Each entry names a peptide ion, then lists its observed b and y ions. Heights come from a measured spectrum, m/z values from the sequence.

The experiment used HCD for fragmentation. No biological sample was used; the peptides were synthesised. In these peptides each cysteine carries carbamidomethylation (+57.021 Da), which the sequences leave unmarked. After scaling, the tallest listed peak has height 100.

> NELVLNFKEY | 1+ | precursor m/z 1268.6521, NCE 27
244.093   42 b2
357.177   100 b3
439.219   31 y3
456.245   92 b4
569.329   29 b5
586.287   22 y4
683.372   19 b6
700.330   48 y5
813.414   46 y6
830.441   35 b7
912.483   7 y7
958.536   5 b8
1025.567   6 y8
1087.578   19 b9

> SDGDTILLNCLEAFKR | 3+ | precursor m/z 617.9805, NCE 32
175.119   30 y1
203.066   79 b2
260.088   19 b3
261.163   8 y4^2
303.214   10 y2
325.685   2 y5^2
375.115   20 b4
382.227   2 y6^2
450.282   13 y3
462.242   11 y7^2
476.162   12 b5
519.263   40 y8^2
521.319   35 y4
575.805   55 y9^2
589.246   5 b6
632.348   100 y10^2
650.362   47 y5
688.890   32 y11^2
702.330   4 b7
739.413   28 y12^2
763.446   32 y6
796.927   9 y13^2
825.438   29 y14^2
882.951   8 y15^2
923.477   32 y7
1037.520   68 y8
1150.604   40 y9
1263.688   23 y10

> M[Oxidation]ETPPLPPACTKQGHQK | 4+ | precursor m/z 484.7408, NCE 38
147.113   54 y1
275.171   12 y2
277.085   45 b2
378.133   42 b3
412.230   15 y3
417.880   14 y11^3
469.252   18 y4
475.186   36 b4
493.745   16 y8^2
529.264   17 y9^2
572.238   34 b5
577.790   95 y10^2
597.310   26 y5
626.317   100 y11^2
725.405   13 y6
826.453   18 y7
986.484   16 y8
1057.521   19 y9
1154.573   15 y10

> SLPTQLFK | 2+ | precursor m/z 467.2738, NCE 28
147.113   5 y1
201.123   17 b2
294.181   3 y2
367.216   100 y6^2
407.265   3 y3
535.324   6 y4
636.372   16 y5
733.424   92 y6

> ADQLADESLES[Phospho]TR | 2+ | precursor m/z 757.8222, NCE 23
175.119   17 y1
187.071   7 b2
276.167   17 y2
315.130   74 b3
428.214   53 b4
443.165   26 y3
499.251   41 b5
572.208   15 y4
614.278   13 b6
664.790   29 y11^2
685.292   9 y5
743.321   16 b7
772.324   51 y6
830.353   7 b8
901.366   13 y7
1016.393   84 y8
1072.479   7 b10
1087.430   100 y9
1200.514   33 y10

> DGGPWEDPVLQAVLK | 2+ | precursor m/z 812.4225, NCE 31
147.113   14 y1
173.056   3 b2
230.077   5 b3
260.197   20 y2
327.130   13 b4
359.265   10 y3
430.302   22 y4
434.287   1 y8^2
513.209   13 b5
558.361   18 y5
642.252   12 b6
649.361   2 y11^2
671.445   19 y6
697.888   24 y12^2
726.398   3 y13^2
757.279   7 b7
770.513   4 y7
867.566   100 y8
953.400   4 b9
982.593   66 y9
1066.484   2 b10
1111.636   46 y10
1265.580   2 b12
1297.715   14 y11
1364.648   1 b13
1394.768   2 y12

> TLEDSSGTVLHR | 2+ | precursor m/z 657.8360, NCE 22
175.119   20 y1
215.139   85 b2
312.178   33 y2
344.182   18 b3
425.262   20 y3
459.209   25 b4
546.241   15 b5
550.770   100 y10^2
607.312   14 y11^2
682.399   42 y6
769.432   28 y7
856.464   34 y8
971.490   59 y9
1100.533   89 y10